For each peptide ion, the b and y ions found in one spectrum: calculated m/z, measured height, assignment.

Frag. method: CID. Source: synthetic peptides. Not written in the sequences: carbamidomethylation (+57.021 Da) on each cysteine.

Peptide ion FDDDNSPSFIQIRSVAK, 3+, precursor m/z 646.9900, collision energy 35
263.103 | 100 b2; 378.130 | 40 b3; 401.251 | 20 y7²⁺; 457.793 | 10 y8²⁺;
493.157 | 60 b4; 531.327 | 10 y9²⁺; 560.352 | 10 y5; 574.843 | 20 y10²⁺;
607.199 | 30 b5; 623.369 | 290 y11²⁺; 666.885 | 150 y12²⁺; 694.231 | 20 b6;
723.907 | 290 y13²⁺; 781.420 | 210 y14²⁺; 838.934 | 999 y15²⁺; 896.929 | 300 b16²⁺

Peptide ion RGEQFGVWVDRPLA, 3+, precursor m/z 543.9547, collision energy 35
286.164 | 30 y5²⁺; 300.192 | 140 y3; 335.698 | 150 y6²⁺; 338.164 | 70 b6²⁺;
343.172 | 20 b3; 387.698 | 240 b7²⁺; 428.737 | 699 y7²⁺; 456.293 | 130 y4;
471.231 | 80 b4; 478.272 | 110 y8²⁺; 480.738 | 999 b8²⁺; 506.782 | 30 y9²⁺;
530.272 | 939 b9²⁺; 571.320 | 919 y5; 587.786 | 60 b10²⁺; 618.299 | 30 b5;
644.346 | 90 y11²⁺; 665.836 | 430 b11²⁺; 670.388 | 519 y6; 675.321 | 190 b6;
714.363 | 40 b12²⁺; 770.905 | 509 b13²⁺; 774.389 | 679 b7; 856.468 | 320 y7;
960.469 | 130 b8

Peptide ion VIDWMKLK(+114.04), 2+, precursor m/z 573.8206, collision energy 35
213.160 | 190 b2; 261.156 | 170 y1; 317.191 | 10 y4²⁺; 328.187 | 190 b3;
374.240 | 160 y2; 410.231 | 20 y5²⁺; 443.746 | 10 b7²⁺; 467.744 | 160 y6²⁺;
502.335 | 310 y3; 514.266 | 150 b4; 524.286 | 100 y7²⁺; 633.375 | 480 y4;
645.307 | 150 b5; 773.401 | 50 b6; 819.455 | 290 y5; 886.486 | 170 b7;
934.482 | 999 y6; 1047.566 | 20 y7

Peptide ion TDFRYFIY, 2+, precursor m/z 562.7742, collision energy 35
182.081 | 320 y1; 217.082 | 50 b2; 295.165 | 130 y2; 381.203 | 20 y5²⁺;
415.695 | 80 b6²⁺; 442.234 | 20 y3; 454.737 | 10 y6²⁺; 472.237 | 460 b7²⁺;
512.250 | 10 y7²⁺; 520.251 | 50 b4; 605.297 | 20 y4; 683.315 | 40 b5;
761.398 | 20 y5; 830.383 | 280 b6; 908.466 | 100 y6; 943.467 | 999 b7

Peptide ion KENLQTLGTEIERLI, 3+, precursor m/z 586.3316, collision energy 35
245.186 | 30 y2; 322.211 | 30 y5²⁺; 357.693 | 20 b6²⁺; 386.732 | 10 y6²⁺;
401.287 | 80 y3; 414.235 | 40 b7²⁺; 437.256 | 40 y7²⁺; 442.745 | 20 b8²⁺;
465.766 | 40 y8²⁺; 485.272 | 50 b4; 493.269 | 50 b9²⁺; 522.308 | 20 y9²⁺;
530.330 | 290 y4; 557.791 | 150 b10²⁺; 572.832 | 20 y10²⁺; 613.330 | 50 b5;
614.333 | 100 b11²⁺; 636.862 | 10 y11²⁺; 643.414 | 250 y5; 678.854 | 110 b12²⁺;
714.378 | 70 b6; 756.904 | 240 b13²⁺; 772.456 | 60 y6; 813.446 | 999 b14²⁺;
814.946 | 180 y14²⁺; 827.462 | 90 b7; 873.504 | 20 y7; 884.484 | 30 b8;
930.525 | 50 y8; 985.531 | 10 b9; 1114.574 | 20 b10

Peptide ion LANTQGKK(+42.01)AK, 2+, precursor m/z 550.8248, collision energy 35
185.128 | 50 b2; 218.150 | 120 y2; 287.190 | 20 y5²⁺; 299.171 | 50 b3;
388.255 | 290 y3; 400.219 | 170 b4; 401.743 | 110 y7²⁺; 458.764 | 999 y8²⁺;
494.283 | 659 y9²⁺; 516.350 | 240 y4; 528.278 | 150 b5; 573.372 | 679 y5;
585.299 | 10 b6; 701.430 | 270 y6; 713.394 | 50 b7; 802.478 | 250 y7;
883.500 | 210 b8; 916.521 | 280 y8; 954.537 | 290 b9; 987.558 | 40 y9

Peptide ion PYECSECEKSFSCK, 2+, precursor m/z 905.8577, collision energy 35
261.123 | 70 b2; 307.143 | 210 y2; 390.166 | 290 b3; 394.175 | 350 y3;
523.226 | 110 y8²⁺; 541.244 | 390 y4; 550.197 | 210 b4; 587.747 | 50 y9²⁺;
592.223 | 40 b9²⁺; 628.276 | 999 y5; 631.263 | 120 y10²⁺; 635.739 | 20 b10²⁺;
637.229 | 120 b5; 709.274 | 10 b11²⁺; 711.278 | 230 y11²⁺; 752.790 | 70 b12²⁺;
756.371 | 659 y6; 766.271 | 420 b6; 775.800 | 849 y12²⁺; 832.805 | 80 b13²⁺;
857.331 | 609 y13²⁺; 885.413 | 320 y7; 926.302 | 80 b7; 1045.444 | 769 y8;
1055.344 | 599 b8; 1174.487 | 490 y9; 1183.439 | 639 b9; 1261.519 | 569 y10;
1270.471 | 200 b10; 1417.540 | 370 b11; 1421.549 | 779 y11; 1504.572 | 180 b12;
1550.592 | 180 y12; 1664.603 | 90 b13; 1713.655 | 10 y13

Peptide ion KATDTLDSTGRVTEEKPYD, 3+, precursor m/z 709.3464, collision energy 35
261.632 | 20 y4²⁺; 297.108 | 50 y2; 390.674 | 20 y6²⁺; 394.161 | 430 y3;
416.214 | 110 b4; 517.262 | 120 b5; 522.256 | 80 y4; 568.783 | 20 y9²⁺;
573.791 | 60 b11²⁺; 597.293 | 20 y10²⁺; 623.325 | 40 b12²⁺; 630.346 | 50 b6;
647.817 | 20 y11²⁺; 651.298 | 200 y5; 673.849 | 240 b13²⁺; 691.333 | 649 y12²⁺;
738.370 | 140 b14²⁺; 745.373 | 270 b7; 748.847 | 80 y13²⁺; 780.341 | 50 y6;
802.892 | 310 b15²⁺; 805.389 | 110 y14²⁺; 832.405 | 10 b8; 855.913 | 490 y15²⁺;
866.939 | 979 b16²⁺; 881.389 | 40 y7; 913.426 | 470 y16²⁺; 915.466 | 70 b17²⁺;
933.452 | 40 b9; 963.950 | 689 y17²⁺; 980.457 | 20 y8; 990.474 | 150 b10;
999.469 | 999 y18²⁺; 1381.659 | 10 y12; 1604.776 | 40 b15

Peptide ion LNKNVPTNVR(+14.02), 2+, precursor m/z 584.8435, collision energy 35
189.135 | 20 y1; 228.134 | 20 b2; 356.229 | 70 b3; 402.246 | 10 y3;
441.246 | 10 b8²⁺; 470.272 | 130 b4; 471.280 | 420 y8²⁺; 490.780 | 80 b9²⁺;
503.294 | 20 y4; 528.301 | 110 y9²⁺; 569.341 | 450 b5; 600.346 | 999 y5;
699.415 | 240 y6; 813.458 | 549 y7; 941.553 | 50 y8; 980.552 | 40 b9

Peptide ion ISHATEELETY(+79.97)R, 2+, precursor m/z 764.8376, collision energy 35
320.158 | 60 b6²⁺; 338.182 | 80 b3; 409.219 | 110 b4; 418.149 | 110 y2;
441.222 | 20 b8²⁺; 505.743 | 20 b9²⁺; 510.267 | 60 b5; 519.196 | 160 y3;
556.267 | 20 b10²⁺; 639.310 | 100 b6; 648.239 | 130 y4; 664.780 | 999 y10²⁺;
677.782 | 150 b11²⁺; 708.296 | 300 y11²⁺; 768.352 | 10 b7; 881.436 | 130 b8;
890.366 | 130 y6; 1010.479 | 130 b9; 1019.408 | 100 y7; 1111.527 | 100 b10;
1120.456 | 539 y8; 1191.493 | 320 y9; 1328.552 | 20 y10; 1354.556 | 30 b11

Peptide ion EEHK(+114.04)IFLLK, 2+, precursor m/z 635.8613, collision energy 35
260.197 | 140 y2; 373.281 | 130 y3; 396.151 | 40 b3; 449.725 | 30 b6²⁺;
506.267 | 30 b7²⁺; 506.819 | 999 y7²⁺; 520.349 | 290 y4; 562.809 | 240 b8²⁺;
571.340 | 70 y8²⁺; 751.373 | 70 b5; 875.571 | 230 y6; 898.442 | 50 b6;
1011.526 | 100 b7; 1012.630 | 70 y7; 1124.610 | 170 b8

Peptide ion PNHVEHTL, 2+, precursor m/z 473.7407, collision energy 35
212.103 | 180 b2; 233.150 | 210 y2; 289.140 | 40 b5²⁺; 349.162 | 140 b3;
357.670 | 130 b6²⁺; 368.193 | 190 y6²⁺; 370.208 | 170 y3; 408.193 | 999 b7²⁺;
425.214 | 320 y7²⁺; 448.230 | 200 b4; 499.251 | 120 y4; 577.273 | 130 b5;
598.320 | 210 y5; 714.332 | 280 b6; 735.378 | 340 y6; 815.379 | 20 b7;
849.421 | 30 y7